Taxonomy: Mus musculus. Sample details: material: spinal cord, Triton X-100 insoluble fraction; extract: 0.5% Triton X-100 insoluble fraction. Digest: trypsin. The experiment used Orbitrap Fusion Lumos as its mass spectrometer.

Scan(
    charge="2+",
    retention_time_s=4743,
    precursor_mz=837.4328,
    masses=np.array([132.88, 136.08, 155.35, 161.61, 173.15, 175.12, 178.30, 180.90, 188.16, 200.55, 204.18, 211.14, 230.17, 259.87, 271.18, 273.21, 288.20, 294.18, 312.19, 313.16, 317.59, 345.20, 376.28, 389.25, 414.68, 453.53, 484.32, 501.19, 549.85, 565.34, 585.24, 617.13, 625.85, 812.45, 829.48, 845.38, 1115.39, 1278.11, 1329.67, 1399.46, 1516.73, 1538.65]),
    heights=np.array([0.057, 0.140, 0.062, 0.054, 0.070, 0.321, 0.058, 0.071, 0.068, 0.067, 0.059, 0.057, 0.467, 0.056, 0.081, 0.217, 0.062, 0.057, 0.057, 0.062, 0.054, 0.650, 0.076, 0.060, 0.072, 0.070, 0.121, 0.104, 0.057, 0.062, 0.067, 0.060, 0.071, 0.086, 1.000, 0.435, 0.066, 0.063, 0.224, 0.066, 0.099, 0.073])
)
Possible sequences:
- [TMT6plex]-DPSSNDPLTETIR (90%)
Elemental formula: C67[13C]4H117N18[15N]O27 | Source protein: Murinoglobulin-1 (Mug1, P28665) | Protein positions: 722-734 | Measured neutral mass: 1672.851 Da | Order not shown by the fragments: P2-D6, P7-E10
Fragment ions: y7 (829.48) | b1 (345.20) | whole tag (230.17) | b6 (845.38) | y1 (175.12) | y12 (1329.67) | internal PSSND (501.19) | y7-NH3 (812.45) | y2-NH3 (271.18) | y2 (288.20) | y3 (389.25) | internal PL (211.14) | internal PLT-H2O (294.18) | internal PLT (312.19)